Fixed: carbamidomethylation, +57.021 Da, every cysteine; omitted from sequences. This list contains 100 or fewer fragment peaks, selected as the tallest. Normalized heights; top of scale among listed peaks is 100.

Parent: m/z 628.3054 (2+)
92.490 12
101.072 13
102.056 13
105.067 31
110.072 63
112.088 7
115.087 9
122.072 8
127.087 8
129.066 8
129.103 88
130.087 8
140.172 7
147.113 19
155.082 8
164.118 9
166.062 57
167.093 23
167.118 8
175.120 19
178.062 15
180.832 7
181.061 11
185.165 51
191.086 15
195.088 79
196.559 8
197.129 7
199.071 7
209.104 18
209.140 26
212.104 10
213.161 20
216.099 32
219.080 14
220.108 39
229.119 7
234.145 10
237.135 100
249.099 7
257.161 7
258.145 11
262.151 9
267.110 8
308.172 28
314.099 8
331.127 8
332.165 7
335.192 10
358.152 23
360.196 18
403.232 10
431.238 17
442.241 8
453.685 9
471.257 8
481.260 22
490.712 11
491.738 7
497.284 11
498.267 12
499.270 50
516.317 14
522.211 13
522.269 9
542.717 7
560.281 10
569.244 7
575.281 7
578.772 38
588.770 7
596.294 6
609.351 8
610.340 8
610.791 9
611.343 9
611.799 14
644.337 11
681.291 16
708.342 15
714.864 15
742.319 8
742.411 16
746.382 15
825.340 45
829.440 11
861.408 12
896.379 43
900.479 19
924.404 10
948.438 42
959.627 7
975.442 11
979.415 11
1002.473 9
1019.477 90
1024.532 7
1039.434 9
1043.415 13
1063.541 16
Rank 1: VHASDSVEGAQR [high]
Modified residues: none
Chemical formula: C50H82N18O20
Theoretical neutral mass: 1254.5953 Da
Precursor mass error: +0.8 ppm
Matched intensity: 27%
Precursor neutral mass: 1254.596 Da
Residues whose order the peaks leave open: S6-V7, G9-Q11
Peak annotations: 101.072 -> immonium Q, 102.056 -> immonium E, 110.072 -> immonium H, 112.088 -> immonium R-NH3, 175.120 -> y1, 209.140 -> a2, 237.135 -> b2, 308.172 -> b3, 431.238 -> y4, 560.281 -> y5, 578.772 -> y11^2+, 746.382 -> y7, 861.408 -> y8, 948.438 -> y9, 1019.477 -> y10

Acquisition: The sample was obtained from Sparus aurata. Enzymatic digestion was performed using trypsin. Source instrument: Q Exactive.